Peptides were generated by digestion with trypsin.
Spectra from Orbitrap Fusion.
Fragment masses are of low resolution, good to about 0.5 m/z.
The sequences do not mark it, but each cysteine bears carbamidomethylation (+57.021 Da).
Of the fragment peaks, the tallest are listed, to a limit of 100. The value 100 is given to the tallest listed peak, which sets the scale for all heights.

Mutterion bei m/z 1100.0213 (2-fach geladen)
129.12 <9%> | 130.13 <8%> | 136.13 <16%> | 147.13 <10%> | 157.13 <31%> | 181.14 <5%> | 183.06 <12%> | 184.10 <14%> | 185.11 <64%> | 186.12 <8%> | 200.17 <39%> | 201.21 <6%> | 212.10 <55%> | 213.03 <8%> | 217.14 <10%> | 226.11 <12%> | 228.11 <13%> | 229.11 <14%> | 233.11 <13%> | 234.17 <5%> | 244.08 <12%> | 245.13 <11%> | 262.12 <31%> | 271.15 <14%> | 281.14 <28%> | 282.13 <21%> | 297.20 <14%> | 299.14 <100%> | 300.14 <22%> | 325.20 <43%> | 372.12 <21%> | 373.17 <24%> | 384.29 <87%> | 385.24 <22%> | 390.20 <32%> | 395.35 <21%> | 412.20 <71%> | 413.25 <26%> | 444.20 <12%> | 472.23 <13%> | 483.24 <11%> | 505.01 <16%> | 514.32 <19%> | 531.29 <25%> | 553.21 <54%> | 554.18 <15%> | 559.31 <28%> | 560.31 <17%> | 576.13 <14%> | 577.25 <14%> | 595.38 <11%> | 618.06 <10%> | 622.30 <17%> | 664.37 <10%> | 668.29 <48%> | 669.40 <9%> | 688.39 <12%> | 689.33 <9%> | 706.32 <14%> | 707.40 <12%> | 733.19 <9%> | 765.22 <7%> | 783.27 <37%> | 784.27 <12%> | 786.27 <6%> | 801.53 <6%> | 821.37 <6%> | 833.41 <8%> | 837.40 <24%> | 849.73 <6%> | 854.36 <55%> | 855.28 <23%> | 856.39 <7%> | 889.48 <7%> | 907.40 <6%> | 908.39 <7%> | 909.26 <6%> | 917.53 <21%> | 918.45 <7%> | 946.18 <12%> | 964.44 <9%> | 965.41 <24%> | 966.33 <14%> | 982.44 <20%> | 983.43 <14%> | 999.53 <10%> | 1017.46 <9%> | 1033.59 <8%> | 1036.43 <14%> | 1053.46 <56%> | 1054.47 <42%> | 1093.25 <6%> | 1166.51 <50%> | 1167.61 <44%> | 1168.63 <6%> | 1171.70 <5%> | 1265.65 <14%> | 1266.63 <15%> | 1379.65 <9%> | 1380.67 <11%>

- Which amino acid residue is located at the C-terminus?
  Lysine [K].

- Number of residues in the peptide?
  The peptide has 19 residues.

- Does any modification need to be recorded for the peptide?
  No, nothing to report.

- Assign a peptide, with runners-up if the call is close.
  1) SPNIFFNNVLAQADDYQDK [99%]

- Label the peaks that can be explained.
  y1+ at 147.13, y2+ at 262.12, y3+ at 390.20, y4+ at 553.21, y5+ at 668.29, y6+ at 783.27, y7+ at 854.36, y8+ at 982.44, y9+ at 1053.46, y10+ at 1166.51, y11+ at 1265.65, y12+ at 1379.65, y14++ at 821.37, b2+ at 185.11, b3+ at 299.14, b4+ at 412.20, b5+ at 559.31, b6+ at 706.32, b9+ at 1033.59, y1-H2O+ at 129.12, y3-NH3+ at 373.17, y6-H2O+ at 765.22, y8-H2O+ at 964.44, y8-NH3+ at 965.41, y9-NH3+ at 1036.43, b3-H2O+ at 281.14, b6-H2O+ at 688.39, a2+ at 157.13, a3+ at 271.15, a5+ at 531.29, imm(Y) at 136.13, b4+ isotope at 413.25, y4+ isotope at 554.18, y5+ isotope at 669.40, y6+ isotope at 784.27, y7+ isotope at 855.28, y8-NH3+ isotope at 966.33, y8+ isotope at 983.43, y9+ isotope at 1054.47, y10+ isotope at 1167.61

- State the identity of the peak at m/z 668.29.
  That's y5+ at m/z 668.29, in other words the last 5 residues (DYQDK), charge 1+.